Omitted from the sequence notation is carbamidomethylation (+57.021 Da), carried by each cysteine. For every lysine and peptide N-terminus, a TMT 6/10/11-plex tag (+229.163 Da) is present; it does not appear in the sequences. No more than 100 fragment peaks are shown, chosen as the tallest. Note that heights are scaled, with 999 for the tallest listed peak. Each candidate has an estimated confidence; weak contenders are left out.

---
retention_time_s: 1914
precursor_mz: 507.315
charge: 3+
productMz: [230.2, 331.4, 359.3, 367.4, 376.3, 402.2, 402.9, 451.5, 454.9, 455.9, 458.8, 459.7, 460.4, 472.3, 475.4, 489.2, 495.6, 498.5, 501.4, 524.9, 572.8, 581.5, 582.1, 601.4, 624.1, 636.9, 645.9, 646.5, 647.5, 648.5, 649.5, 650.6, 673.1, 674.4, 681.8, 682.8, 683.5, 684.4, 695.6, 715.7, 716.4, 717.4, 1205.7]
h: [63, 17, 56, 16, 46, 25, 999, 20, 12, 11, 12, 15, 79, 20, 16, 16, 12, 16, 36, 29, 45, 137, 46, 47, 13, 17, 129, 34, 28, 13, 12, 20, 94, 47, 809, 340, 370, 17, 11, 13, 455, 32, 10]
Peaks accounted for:
- 376.3: y1+
- 402.9: y3++
- 460.4: y4++
- 472.3: b2+
- 501.4: parent-H2O+++
- 524.9: y5++
- 581.5: y6++
- 601.4: b3+
- 716.4: b4+
- 717.4: b4+ M+1
Plausible peptides: {"ELEDAKK": "very strong"}
Modified residues: only the fixed ones
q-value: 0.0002
Stretches of unproven order: A5-K6

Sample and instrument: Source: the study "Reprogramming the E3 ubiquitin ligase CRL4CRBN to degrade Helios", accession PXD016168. The sample was taken from Homo sapiens. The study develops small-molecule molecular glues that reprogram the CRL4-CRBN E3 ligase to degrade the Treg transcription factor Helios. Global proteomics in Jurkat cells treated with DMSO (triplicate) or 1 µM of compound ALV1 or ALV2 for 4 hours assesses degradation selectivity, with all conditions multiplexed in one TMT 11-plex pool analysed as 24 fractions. Conditions of this sample: run type: fraction series; strain: Jurkat; material: cells; health: T-cell acute lymphoblastic leukemia cell line; time: 4 hours; tmt channels: vehicle (DMSO) x3, ALV1 1 µM, ALV2 1 µM; fraction: 17. Protease used: trypsin. How were the spectra acquired? On Orbitrap Fusion Lumos, using CID. Fragment masses are of low resolution, good to about 0.5 m/z.